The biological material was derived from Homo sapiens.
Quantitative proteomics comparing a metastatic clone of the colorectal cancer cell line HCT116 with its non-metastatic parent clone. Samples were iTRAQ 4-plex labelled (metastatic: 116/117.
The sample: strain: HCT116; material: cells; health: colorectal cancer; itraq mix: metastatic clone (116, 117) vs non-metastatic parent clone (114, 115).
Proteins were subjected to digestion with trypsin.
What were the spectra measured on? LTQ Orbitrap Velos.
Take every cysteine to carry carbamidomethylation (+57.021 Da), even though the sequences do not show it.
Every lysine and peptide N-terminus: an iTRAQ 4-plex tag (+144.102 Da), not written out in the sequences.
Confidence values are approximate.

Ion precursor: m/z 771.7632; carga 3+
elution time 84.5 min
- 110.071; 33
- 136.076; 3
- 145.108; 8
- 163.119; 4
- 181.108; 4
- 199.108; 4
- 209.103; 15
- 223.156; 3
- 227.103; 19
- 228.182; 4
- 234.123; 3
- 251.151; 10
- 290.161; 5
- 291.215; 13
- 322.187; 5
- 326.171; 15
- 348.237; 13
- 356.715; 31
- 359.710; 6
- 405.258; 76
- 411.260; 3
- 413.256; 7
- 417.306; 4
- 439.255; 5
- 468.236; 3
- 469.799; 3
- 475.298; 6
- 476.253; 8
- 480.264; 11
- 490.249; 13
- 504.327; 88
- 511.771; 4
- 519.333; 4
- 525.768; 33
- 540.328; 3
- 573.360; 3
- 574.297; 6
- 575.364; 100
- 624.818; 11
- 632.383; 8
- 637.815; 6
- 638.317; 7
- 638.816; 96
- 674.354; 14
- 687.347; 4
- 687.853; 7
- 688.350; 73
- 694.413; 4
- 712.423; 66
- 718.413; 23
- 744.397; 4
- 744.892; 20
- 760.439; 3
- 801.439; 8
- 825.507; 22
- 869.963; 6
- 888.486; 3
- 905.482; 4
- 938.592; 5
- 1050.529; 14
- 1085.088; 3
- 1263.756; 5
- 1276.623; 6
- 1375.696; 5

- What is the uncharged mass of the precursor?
  By the relation M = (m/z − 1.00728) × 3, M is 2312.268 Da.

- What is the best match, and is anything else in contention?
  KWDTCAPEVILHAVGGK 0.99

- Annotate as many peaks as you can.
  575.364 = y5; 638.816 = b8++; 504.327 = y4; 405.258 = y3; 688.350 = b9++; 712.423 = y6; 525.768 = b6++; 110.071 = H immonium; 356.715 = y6++; 718.413 = b3; 825.507 = y7; 744.892 = b10++; 227.103 = PE internal; 326.171 = PEV internal; 209.103 = HA internal; 1050.529 = b6; 291.215 = y1; 490.249 = b5++; 348.237 = y2; 251.151 = LH internal; 632.383 = y11++; 145.108 = intact tag; 801.439 = b11++; 413.256 = y7++; 1276.623 = b8; 359.710 = b3++; 574.297 = b7++; 869.963 = b12++; 439.255 = PEVI internal; 938.592 = y8; 1375.696 = b9; 322.187 = LHA internal; 1263.756 = y11; 905.482 = b13++; 519.333 = y9++; 417.306 = b1; 181.108 = HA-CO internal; 199.108 = PE-CO internal; 223.156 = LH-CO internal; 469.799 = y8++